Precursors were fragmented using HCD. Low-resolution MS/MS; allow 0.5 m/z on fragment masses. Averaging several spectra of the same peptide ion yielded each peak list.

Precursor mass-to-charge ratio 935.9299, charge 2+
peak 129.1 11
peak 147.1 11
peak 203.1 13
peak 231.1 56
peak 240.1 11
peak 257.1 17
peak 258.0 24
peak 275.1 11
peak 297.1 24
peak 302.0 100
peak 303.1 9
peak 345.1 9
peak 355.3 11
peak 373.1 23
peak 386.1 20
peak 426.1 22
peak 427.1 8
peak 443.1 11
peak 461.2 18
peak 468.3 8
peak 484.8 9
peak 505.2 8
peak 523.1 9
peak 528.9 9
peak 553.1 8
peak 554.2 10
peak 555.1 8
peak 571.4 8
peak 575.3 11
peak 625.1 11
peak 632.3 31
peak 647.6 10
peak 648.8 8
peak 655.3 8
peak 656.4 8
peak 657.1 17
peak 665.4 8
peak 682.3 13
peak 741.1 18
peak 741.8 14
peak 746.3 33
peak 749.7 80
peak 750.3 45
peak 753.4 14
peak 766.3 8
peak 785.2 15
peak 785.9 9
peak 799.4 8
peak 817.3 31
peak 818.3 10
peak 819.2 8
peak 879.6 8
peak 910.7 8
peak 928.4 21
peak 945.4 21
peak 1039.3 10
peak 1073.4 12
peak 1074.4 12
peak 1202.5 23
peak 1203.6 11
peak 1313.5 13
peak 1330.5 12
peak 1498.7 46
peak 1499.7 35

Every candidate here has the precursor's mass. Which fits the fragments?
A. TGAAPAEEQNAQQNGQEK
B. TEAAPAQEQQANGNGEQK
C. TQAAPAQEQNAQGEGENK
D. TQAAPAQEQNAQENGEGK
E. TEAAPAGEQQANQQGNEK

Choose B, TEAAPAQEQQANGNGEQK.

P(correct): 0.99
Fragment ions: 147.1: y1, 203.1: a2, 231.1: b2, 257.1: y2-H2O, 258.0: y2-NH3, 275.1: y2, 302.0: b3, 345.1: a4, 373.1: b4, 386.1: y3-H2O, 443.1: y4-H2O, 461.2: y4, 523.1: b6-H2O, 575.3: y5, 632.3: y6, 746.3: y7, 749.7: y14^2, 799.4: y8-H2O, 817.3: y8, 818.3: y8 isotope, 928.4: y9-NH3, 945.4: y9, 1073.4: y10, 1202.5: y11, 1203.6: y11 isotope, 1313.5: y12-NH3, 1330.5: y12, 1498.7: y14, 1499.7: y14 isotope